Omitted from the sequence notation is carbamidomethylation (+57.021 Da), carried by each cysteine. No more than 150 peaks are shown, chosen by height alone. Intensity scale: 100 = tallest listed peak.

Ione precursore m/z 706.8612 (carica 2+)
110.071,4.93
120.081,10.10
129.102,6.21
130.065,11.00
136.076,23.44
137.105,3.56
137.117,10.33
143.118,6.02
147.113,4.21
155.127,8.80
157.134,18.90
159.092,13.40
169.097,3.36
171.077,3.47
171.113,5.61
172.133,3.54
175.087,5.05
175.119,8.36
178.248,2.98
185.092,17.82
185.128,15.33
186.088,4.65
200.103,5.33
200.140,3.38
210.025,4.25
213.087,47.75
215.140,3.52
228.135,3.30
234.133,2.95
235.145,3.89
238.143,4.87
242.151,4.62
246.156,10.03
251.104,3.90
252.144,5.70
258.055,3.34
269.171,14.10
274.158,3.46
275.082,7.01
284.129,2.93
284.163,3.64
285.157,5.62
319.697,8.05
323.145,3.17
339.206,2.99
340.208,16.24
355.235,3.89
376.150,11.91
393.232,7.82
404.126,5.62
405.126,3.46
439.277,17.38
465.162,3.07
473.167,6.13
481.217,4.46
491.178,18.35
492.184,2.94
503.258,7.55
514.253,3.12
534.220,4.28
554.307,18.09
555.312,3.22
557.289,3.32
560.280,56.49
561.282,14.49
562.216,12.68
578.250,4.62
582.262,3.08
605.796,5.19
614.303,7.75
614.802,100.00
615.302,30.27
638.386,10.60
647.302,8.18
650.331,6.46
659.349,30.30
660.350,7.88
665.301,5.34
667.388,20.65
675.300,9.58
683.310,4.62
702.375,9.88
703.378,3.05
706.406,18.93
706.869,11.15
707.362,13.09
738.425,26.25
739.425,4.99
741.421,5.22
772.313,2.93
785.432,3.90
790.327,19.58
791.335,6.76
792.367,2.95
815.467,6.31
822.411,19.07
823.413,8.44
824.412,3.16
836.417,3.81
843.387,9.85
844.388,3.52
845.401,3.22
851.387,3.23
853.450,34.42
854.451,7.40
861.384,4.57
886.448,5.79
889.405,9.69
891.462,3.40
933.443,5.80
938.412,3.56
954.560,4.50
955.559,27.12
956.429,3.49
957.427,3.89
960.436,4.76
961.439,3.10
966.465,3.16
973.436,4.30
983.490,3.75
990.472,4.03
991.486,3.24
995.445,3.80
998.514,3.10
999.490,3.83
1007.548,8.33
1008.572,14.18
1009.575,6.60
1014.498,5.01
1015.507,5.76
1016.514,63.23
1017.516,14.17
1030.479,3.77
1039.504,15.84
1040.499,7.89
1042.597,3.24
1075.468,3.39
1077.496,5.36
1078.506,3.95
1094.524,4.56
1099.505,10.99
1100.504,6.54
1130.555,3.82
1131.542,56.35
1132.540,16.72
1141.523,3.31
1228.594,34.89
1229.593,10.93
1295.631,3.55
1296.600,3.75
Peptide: LAPDYDALDVANK(+8.01) (high, 99%)
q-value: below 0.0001; Organism: Homo sapiens; Precursor neutral mass: 1411.708 Da; Order not shown by the fragments: L1-A2
Peak annotations: y1 = 155.13; y2 = 269.17; y3 = 340.21; y4 = 439.28; y5 = 554.31; y6 = 667.39; y7 = 738.43; y8 = 853.45; y9 = 1016.51; y10 = 1131.54; y11 = 1228.59; y11(2+) = 614.80; b2 = 185.13; b6 = 675.30; y1-18 = 137.12; y2-17 = 252.14; y8-17 = 836.42; y9-18 = 998.51; y9-17 = 999.49; y11-18(2+) = 605.80; b9-18 = 956.43; a2 = 157.13; a6 = 647.30; VA-28 internal = 143.12; AP internal = 169.10; VA internal = 171.11; PD-28 internal = 185.09; AN internal = 186.09; PD internal = 213.09; VAN internal = 285.16; PDY internal = 376.15; DYDA internal = 465.16; PDYD internal = 491.18; PDYDA internal = 562.22; immonium Y = 136.08; PDYD internal M+1 = 492.18; y5 M+1 = 555.31; y11(2+) M+1 = 615.30; y7 M+1 = 739.43; y8 M+1 = 854.45; b9-18 M+1 = 957.43; y9 M+1 = 1017.52; y10 M+1 = 1132.54; y11 M+1 = 1229.59

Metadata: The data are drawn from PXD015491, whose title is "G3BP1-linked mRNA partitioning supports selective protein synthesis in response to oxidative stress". This sample is of Homo sapiens origin. Experimental condition: strain: PC-3; material: cells; extract: streptavidin pull-down of APEX-biotinylated proteins; silac mix: light empty-vector APEX control and heavy APEX-G3BP1. Digested with trypsin. Fragmentation: HCD; instrument: Orbitrap Fusion Lumos.